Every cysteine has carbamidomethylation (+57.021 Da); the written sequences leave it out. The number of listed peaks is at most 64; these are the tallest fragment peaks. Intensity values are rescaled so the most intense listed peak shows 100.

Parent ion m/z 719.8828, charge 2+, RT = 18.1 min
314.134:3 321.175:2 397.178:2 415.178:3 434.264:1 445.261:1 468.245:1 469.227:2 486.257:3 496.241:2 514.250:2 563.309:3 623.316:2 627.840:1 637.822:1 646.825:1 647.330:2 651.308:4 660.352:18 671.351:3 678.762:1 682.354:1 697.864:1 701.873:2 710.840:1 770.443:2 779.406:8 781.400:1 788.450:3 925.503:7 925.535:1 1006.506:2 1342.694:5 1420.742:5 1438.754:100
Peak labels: y3 +SSK = 321.175 | y4 +L = 434.264 | y5 +E = 563.309 | y6 +P = 660.352 | y7 +K = 788.450 | y8 +H = 925.503 | y11++ +ETV = 627.840 | y12++ +S = 671.351 | b3 +PSE = 314.134 | b4 +T = 415.178 | b5 +V = 514.250 | b6 +H = 651.308 | b7 +K = 779.406 | b12++ = 646.825 | y7-H2O = 770.443 | b4-H2O = 397.178 | b5-H2O = 496.241 | b12-H2O++ = 637.822 | a5 = 486.257 | a6 = 623.316 | parent = 1438.754 | b12++ 13C = 647.330
Plausible peptides:
* PSETVHKPELSSK (prob. 99%)
Mods: none; Elemental formula: C62H103N17O22; Bond coverage: 11 of 12; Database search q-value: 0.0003; From protein: Tight junction protein 1 (Tjp1, P39447); Position in protein: 1551-1563; Species: Mus musculus; Specificity: one end was not made by the enzyme

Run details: The sample comes from Mus musculus. Recorded for this sample: material: bone marrow myeloma cells; treatment: immunoprecipitation with anti-YBX1 antibody; extract: YBX1 immunoprecipitate, in-gel trypsin digest. Proteins were digested with trypsin. The instrument was Q Exactive HF, and the fragmentation method was CID.